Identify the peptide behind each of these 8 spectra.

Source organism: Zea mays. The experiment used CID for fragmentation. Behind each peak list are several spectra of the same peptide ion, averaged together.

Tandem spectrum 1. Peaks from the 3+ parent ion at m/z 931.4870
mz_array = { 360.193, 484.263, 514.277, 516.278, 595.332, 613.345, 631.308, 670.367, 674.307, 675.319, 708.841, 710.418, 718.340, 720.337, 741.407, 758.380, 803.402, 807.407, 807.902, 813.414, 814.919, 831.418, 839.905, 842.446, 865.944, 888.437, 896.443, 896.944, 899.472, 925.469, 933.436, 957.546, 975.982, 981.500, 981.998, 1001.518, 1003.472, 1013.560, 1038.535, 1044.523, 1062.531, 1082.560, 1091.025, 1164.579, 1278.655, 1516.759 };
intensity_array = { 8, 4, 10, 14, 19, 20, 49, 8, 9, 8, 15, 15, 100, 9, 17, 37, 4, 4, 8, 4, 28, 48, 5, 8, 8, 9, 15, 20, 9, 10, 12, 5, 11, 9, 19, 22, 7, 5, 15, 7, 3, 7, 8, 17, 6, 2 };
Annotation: {"y3": 360.193, "y5": 516.278, "y6": 631.308, "y7": 718.340, "y8": 831.418, "y10": 1001.518, "y11": 1164.579, "y17^2+": 865.944, "y19^2+": 975.982, "b5": 514.277, "b6": 613.345, "b7": 741.407, "b8": 842.446, "b9": 899.472, "b10": 1062.531, "y8-18": 813.414, "b6-18": 595.332, "b10-18": 1044.523, "parent-18^3+": 925.469}
Possible identities: {"AIVETVQTGYGPAEVIYAVLSN[Deamidated]GVQGR": "99%"}
Calculated monoisotopic mass: 2791.4392 Da

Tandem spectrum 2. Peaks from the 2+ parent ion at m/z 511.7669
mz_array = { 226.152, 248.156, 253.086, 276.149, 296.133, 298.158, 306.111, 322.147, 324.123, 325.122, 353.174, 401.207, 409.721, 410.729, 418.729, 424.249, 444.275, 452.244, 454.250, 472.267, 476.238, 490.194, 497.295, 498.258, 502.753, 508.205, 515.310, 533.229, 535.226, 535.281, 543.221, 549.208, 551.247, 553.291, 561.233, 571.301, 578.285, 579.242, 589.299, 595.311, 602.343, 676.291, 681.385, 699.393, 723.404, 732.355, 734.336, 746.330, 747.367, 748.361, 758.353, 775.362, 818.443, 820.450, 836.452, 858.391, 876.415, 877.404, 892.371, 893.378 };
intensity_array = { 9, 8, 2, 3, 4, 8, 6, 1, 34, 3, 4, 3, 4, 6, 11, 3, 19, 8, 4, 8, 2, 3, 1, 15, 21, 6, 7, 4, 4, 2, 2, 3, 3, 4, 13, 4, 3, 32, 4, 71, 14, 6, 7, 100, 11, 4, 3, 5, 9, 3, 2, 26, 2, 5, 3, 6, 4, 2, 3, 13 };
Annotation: {"y2": 248.156, "y4": 444.275, "y5": 515.310, "y6": 602.343, "y7": 699.393, "y8": 836.452, "y8^2+": 418.729, "y9^2+": 476.238, "b3": 324.123, "b5": 508.205, "b6": 579.242, "b7": 676.291, "b8": 775.362, "b9": 876.415, "y5-18": 497.295, "y7-18": 681.385, "y8-18": 818.443, "y8-18^2+": 409.721, "b3-18": 306.111, "b5-18": 490.194, "b6-18": 561.233, "b9-18": 858.391, "a3": 296.133, "a6": 551.247, "a8": 747.367, "parent-18^2+": 502.753, "internal DH": 253.086, "internal HPS": 322.147, "internal PSAP": 353.174, "internal PSAPV": 452.244, "internal PSAPVT": 553.291, "b3 iso1": 325.122, "a8 iso1": 748.361, "b9 iso1": 877.404}
Possible identities: {"ADHPSAPVTK": "99%"}
Calculated monoisotopic mass: 1021.5193 Da

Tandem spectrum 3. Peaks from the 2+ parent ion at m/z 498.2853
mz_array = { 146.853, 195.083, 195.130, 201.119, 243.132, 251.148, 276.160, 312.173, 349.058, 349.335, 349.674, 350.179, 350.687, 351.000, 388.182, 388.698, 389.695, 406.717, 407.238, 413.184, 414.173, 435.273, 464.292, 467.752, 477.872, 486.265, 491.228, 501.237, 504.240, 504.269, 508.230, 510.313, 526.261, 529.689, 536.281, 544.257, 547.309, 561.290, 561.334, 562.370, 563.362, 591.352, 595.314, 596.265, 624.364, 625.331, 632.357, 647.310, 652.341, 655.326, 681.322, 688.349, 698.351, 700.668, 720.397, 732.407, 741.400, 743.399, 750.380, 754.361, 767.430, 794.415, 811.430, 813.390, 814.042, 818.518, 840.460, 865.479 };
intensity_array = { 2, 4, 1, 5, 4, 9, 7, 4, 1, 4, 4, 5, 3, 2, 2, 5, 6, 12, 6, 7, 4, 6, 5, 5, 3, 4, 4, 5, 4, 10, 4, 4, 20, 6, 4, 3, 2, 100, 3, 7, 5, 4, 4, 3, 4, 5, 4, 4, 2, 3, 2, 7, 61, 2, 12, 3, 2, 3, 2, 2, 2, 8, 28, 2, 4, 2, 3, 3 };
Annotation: {"y2": 276.160, "y4": 504.269, "y5": 561.290, "y6": 698.351, "y6^2+": 349.674, "y7": 811.430, "b4": 435.273, "b6": 591.352, "b7": 720.397, "y3-17": 388.182, "y4-18": 486.265, "y5-17": 544.257, "y6-17": 681.322, "y7-17": 794.415, "a6": 563.362, "internal HG": 195.083, "internal LH": 251.148, "internal LHGV": 407.238}
Possible identities: {"ALLHGVETR": "99%"}
Calculated monoisotopic mass: 994.5560 Da

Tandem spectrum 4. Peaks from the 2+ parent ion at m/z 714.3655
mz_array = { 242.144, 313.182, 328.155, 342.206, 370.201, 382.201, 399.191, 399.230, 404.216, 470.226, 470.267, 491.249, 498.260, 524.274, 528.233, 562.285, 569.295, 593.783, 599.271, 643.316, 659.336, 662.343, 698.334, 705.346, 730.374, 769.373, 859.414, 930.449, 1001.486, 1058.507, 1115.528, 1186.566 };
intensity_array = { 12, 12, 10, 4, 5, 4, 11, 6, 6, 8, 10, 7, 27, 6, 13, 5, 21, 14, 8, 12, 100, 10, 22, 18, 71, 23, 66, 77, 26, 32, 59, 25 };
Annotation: {"y4": 404.216, "y5": 491.249, "y6": 562.285, "y7": 659.336, "y8": 730.374, "y9": 859.414, "y10": 930.449, "y11": 1001.486, "y12": 1058.507, "y13": 1115.528, "y14": 1186.566, "y14^2+": 593.783, "y15^2+": 643.316, "b3": 242.144, "b4": 313.182, "b5": 370.201, "b7": 498.260, "b8": 569.295, "b9": 698.334, "b10": 769.373, "a5": 342.206, "a7": 470.267, "parent-18^2+": 705.346}
Possible identities: {"AAVAGGAAEAPASTGAR": "99%"}
Calculated monoisotopic mass: 1426.7165 Da

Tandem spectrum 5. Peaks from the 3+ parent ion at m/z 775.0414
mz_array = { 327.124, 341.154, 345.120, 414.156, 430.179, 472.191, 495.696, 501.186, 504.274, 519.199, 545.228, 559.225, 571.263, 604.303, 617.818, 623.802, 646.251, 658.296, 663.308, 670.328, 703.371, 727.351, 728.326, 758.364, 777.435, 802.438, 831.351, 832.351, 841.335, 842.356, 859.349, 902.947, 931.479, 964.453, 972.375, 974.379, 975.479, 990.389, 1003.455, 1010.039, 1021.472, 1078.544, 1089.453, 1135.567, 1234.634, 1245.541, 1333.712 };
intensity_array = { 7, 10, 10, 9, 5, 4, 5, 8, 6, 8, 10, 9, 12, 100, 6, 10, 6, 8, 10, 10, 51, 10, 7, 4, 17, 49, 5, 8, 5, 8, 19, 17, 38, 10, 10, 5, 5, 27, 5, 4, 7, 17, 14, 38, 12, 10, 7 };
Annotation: {"y5": 604.303, "y6": 703.371, "y7": 802.438, "y8": 931.479, "y9": 1078.544, "y10": 1135.567, "y11": 1234.634, "y11^2+": 617.818, "y12": 1333.712, "y16^2+": 902.947, "b6": 519.199, "b9": 859.349, "b10": 990.389, "b11": 1089.453, "b13": 1245.541, "b4-18": 327.124, "b5-18": 414.156, "b6-18": 501.186, "b9-18": 841.335, "b10-18": 972.375, "a9": 831.351, "internal PGW": 341.154, "internal PC[Carbamidomethyl]S": 345.120, "internal PGWM": 472.191, "internal PGWMV": 571.263, "internal PGWMVV": 670.328}
Possible identities: {"DAASSSPGWMVVGFEVVPC[Carbamidomethyl]SIK": "90%"}
Calculated monoisotopic mass: 2322.1024 Da

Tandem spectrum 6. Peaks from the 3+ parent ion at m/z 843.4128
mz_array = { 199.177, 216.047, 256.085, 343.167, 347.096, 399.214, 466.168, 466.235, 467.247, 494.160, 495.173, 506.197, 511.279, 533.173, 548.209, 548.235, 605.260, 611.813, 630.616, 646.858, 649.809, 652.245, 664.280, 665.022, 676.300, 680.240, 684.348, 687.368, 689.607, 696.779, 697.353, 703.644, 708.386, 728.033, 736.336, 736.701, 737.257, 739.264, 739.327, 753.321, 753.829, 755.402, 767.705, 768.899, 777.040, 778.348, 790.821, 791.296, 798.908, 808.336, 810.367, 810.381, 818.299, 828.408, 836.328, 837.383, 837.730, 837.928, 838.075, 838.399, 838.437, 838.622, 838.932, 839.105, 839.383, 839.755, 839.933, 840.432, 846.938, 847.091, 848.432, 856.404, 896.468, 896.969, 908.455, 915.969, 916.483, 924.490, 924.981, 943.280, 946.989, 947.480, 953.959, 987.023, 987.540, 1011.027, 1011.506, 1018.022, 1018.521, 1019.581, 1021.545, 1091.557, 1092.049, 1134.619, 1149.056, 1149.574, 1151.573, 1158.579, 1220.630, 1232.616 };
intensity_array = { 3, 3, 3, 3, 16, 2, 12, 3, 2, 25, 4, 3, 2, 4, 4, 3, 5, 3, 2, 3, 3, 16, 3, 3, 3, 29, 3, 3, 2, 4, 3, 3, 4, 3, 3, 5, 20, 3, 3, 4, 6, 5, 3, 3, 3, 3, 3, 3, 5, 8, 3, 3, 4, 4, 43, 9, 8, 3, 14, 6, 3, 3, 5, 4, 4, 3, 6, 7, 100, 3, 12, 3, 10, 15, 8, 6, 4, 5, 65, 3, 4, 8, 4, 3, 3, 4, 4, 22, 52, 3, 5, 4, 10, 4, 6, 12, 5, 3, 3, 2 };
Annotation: {"y12^2+": 646.858, "y16^2+": 846.938, "y17^2+": 896.468, "y18^2+": 924.981, "y19^2+": 1018.022, "y20^2+": 1091.557, "y20^3+": 728.033, "y21^2+": 1149.056, "b3": 347.096, "b4": 494.160, "b5": 680.240, "b6": 737.257, "b7": 836.328, "y16-18^2+": 837.928, "y16-17^2+": 838.437, "y18-18^2+": 915.969, "y18-17^2+": 916.483, "a4": 466.168, "a5": 652.245, "a7": 808.336, "parent-18^3+": 837.383, "parent-17^3+": 837.730, "internal WGV": 343.167, "internal DFWG": 506.197, "parent-17^3+ iso1": 838.075, "parent-17^3+ iso2": 838.399, "y16-17^2+ iso1": 838.932, "y17^2+ iso1": 896.969, "y19^2+ iso1": 1018.521, "y21^2+ iso1": 1149.574}
Possible identities: {"AC[Carbamidomethyl]DFWGVPSTDVLRPTVEAIASH": "90%"}
Calculated monoisotopic mass: 2527.2166 Da

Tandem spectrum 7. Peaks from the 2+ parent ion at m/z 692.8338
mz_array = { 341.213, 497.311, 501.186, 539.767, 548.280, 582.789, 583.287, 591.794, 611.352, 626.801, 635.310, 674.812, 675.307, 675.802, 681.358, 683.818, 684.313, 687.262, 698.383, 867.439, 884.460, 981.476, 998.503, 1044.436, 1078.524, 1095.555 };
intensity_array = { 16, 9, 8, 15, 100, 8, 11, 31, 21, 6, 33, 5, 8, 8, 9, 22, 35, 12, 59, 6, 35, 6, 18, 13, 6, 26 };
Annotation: {"y3": 341.213, "y4": 497.311, "y5": 611.352, "y6": 698.383, "y7": 884.460, "y8": 998.503, "y9": 1095.555, "y9^2+": 548.280, "y10^2+": 591.794, "y11^2+": 635.310, "b5": 501.186, "b6": 687.262, "b9": 1044.436, "y6-17": 681.358, "y7-17": 867.439, "y8-17": 981.476, "y9-17": 1078.524, "y9-17^2+": 539.767, "y10-18^2+": 582.789, "y10-17^2+": 583.287, "y11-17^2+": 626.801, "parent-18^2+": 683.818, "parent-17^2+": 684.313}
Possible identities: {"DSSPNWSNRPPK": "99%"}
Calculated monoisotopic mass: 1383.6531 Da

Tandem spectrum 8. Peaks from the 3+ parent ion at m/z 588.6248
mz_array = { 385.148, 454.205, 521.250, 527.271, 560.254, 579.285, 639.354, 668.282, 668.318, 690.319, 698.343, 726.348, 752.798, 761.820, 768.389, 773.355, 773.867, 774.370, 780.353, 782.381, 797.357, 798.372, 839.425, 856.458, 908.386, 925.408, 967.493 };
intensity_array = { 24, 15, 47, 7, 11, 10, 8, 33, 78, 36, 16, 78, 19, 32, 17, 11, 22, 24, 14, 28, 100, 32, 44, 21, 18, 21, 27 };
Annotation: {"y5": 521.250, "y6": 668.318, "y7": 797.357, "y8": 925.408, "y12^2+": 690.319, "y14^2+": 782.381, "b6": 579.285, "b7": 726.348, "b8": 839.425, "b9": 967.493, "y8-17": 908.386, "y8-18^2+": 454.205, "y14-17^2+": 773.867, "a7": 698.343, "y14-17^2+ iso1": 774.370, "y7 iso1": 798.372}
Possible identities: {"AEALHGFLQEFSDATK": "99%"}
Calculated monoisotopic mass: 1762.8526 Da